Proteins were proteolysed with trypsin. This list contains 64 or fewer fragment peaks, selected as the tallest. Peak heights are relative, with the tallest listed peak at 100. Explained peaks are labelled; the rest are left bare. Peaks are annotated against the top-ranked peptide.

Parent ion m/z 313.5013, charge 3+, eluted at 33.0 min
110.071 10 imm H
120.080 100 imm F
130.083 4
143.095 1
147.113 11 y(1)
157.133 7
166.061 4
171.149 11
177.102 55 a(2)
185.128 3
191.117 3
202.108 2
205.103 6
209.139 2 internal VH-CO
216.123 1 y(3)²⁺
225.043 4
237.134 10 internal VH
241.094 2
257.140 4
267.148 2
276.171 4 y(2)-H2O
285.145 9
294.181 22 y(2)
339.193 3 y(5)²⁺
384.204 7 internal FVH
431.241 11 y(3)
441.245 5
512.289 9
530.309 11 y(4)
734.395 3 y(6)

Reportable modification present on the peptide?
Negative.

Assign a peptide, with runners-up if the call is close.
{"GFGFVHFK": "99%"}

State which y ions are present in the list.
y1, y2, y3, y4, y5 and y6.

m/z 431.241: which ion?
The peak at m/z 431.241 is y(3): the last 3 residues (HFK), charge 1+.

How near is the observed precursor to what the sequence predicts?
m/z (calc) = 313.5010; error = +1.1 ppm.